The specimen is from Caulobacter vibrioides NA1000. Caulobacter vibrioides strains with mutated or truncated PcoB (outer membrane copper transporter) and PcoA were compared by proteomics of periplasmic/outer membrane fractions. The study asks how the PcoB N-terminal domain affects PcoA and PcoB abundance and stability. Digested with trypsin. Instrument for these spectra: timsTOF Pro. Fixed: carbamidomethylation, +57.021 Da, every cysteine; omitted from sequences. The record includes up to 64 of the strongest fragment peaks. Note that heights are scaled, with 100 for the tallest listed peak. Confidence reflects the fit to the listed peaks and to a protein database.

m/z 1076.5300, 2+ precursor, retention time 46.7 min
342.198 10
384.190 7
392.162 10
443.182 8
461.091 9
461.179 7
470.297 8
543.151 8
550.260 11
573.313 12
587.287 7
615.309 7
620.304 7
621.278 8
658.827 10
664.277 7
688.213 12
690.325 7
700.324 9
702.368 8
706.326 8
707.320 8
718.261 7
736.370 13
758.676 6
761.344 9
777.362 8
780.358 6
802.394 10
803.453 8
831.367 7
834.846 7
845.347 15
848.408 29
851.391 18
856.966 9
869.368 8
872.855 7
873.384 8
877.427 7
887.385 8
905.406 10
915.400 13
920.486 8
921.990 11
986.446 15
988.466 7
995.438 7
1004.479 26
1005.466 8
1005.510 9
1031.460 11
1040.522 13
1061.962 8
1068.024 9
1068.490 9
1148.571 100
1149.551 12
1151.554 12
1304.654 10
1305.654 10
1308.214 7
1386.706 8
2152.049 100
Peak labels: y(5) 573.31, y(6) +Y 736.37, y(7) +D 851.39, y(10) +PTV 1148.57, y(12) +GV 1304.65, b(6) 706.33, b(7) +A 777.36, b(8) +A 848.41, b(9) +G 905.41, b(10) +V 1004.48, y(11)-H2O++ 615.31, b(8)-NH3 831.37, a(9) 877.43, precursor-NH3++ 1068.02, precursor 2152.05, y(12) M+1 1305.65
Proposed peptides:
1) AMLDFQAAGVPTVDYGNNIR (confidence 90%)
Modified residues: none; Monoisotopic mass: 2151.0419 Da; Share of listed intensity explained: 46%; Backbone bonds with an ion: 8 of 19; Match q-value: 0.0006; Source protein: Urocanate hydratase (hutU, B8H2R9); Position in protein: 307-326; Species: Caulobacter vibrioides; Stretches of unproven order: A1-Q6, P11-V13, G16-R20